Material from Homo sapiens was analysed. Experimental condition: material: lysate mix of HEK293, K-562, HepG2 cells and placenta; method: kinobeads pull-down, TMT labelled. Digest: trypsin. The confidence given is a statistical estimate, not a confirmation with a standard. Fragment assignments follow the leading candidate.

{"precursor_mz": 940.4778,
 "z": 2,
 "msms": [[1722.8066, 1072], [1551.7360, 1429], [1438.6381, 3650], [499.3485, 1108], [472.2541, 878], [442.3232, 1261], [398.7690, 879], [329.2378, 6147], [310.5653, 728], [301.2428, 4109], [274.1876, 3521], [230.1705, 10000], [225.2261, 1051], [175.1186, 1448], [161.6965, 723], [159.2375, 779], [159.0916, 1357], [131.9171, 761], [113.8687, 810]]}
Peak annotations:
ion	m/z
intact tag	230.1705
b1	329.2378
a1	301.2428
y12	1438.6381
y2	274.1876
y1	175.1186
y13	1551.7360
Imm-W	159.0916
b2	442.3232
b3	499.3485
y4-H2O	472.2541
Sequence: (+229.16)-VLGYNQNGEWSEVR (high)
Mods: a TMT 6/10/11-plex tag on the N-terminus
Formula: C80[13C]4H127N22[15N]O26
Calculated mass: 1878.9427 Da
Explained intensity: 84%
Bond coverage: 5 of 13
Neutral mass: 1878.941 Da